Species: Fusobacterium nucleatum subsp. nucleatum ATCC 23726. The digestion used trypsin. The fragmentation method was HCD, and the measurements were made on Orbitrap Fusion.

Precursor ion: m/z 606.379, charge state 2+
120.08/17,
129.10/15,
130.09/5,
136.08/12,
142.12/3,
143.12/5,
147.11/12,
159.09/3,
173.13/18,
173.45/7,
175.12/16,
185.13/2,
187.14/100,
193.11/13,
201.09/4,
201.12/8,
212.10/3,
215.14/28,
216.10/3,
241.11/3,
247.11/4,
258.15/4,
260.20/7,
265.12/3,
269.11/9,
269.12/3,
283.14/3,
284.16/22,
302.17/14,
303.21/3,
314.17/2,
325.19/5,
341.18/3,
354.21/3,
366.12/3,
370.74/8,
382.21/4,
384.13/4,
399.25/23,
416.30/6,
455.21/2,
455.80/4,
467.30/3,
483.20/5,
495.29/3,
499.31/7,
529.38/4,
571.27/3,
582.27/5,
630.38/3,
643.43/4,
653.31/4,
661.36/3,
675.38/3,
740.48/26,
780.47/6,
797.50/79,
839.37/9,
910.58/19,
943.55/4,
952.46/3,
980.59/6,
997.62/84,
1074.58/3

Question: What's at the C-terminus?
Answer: R, that is, arginine.

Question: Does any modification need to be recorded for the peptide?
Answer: No modifications to list.

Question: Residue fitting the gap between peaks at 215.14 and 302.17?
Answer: Here the gap is 87.03, a match for serine (S) with its residue mass of 87.03.

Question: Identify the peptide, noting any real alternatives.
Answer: TISIGPNILKR
Estimated probability: 99%

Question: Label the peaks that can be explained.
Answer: internal IS-CO 173.13, y1 175.12, a2 187.14, internal IS 201.12, internal PN 212.10, b2 215.14, internal SIG 258.15, internal GPN 269.12, b3-H2O 284.16, b3 302.17, y2 303.21, internal PNI 325.19, y6++ 370.74, internal IGPN 382.21, y7++ 399.25, y3 416.30, y8++ 455.80, y9++ 499.31, y4 529.38, y5 643.43, y6 740.48, y7-NH3 780.47, y7 797.50, y8 910.58, y9-NH3 980.59, y9 997.62

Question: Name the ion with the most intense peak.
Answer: What appears at m/z 187.14 is a2, namely the first 2 residues (TI), charge 1+, minus CO.

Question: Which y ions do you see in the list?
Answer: y1, y2, y3, y4, y5, y6, y7, y8 and y9.